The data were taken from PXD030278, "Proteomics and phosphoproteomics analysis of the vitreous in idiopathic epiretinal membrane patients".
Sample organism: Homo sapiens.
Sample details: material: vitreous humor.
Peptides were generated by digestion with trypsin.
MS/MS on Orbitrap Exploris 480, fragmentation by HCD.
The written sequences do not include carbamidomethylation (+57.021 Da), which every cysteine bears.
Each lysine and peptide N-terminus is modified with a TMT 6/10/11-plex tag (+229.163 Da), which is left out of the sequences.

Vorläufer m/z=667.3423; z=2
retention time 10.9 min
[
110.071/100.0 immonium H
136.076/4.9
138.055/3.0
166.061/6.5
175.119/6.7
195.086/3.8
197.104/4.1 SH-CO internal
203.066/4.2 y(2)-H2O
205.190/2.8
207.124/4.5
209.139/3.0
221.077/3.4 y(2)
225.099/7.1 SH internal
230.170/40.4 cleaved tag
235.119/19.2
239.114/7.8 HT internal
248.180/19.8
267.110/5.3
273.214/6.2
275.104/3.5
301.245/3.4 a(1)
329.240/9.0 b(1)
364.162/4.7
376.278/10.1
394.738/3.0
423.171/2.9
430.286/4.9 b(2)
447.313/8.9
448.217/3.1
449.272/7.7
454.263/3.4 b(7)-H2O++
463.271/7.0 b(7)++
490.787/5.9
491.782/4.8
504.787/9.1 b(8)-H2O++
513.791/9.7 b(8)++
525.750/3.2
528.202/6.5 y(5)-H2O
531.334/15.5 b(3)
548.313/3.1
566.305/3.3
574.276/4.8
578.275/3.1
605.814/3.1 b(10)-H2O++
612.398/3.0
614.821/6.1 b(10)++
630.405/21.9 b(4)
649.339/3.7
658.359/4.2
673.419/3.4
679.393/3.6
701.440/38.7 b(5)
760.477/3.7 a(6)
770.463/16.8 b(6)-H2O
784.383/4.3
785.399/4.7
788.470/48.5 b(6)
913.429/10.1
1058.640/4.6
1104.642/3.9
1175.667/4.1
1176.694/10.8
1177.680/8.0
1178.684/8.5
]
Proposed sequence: VTTVASHTSDS, 99%
Precursor mass error: -1.8 ppm
Bond coverage: 10 of 10
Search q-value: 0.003
Taxon: Homo sapiens
Observed mass: 1332.670 Da
Peptide ends: one end was not made by the enzyme
Residues whose order the peaks leave open: none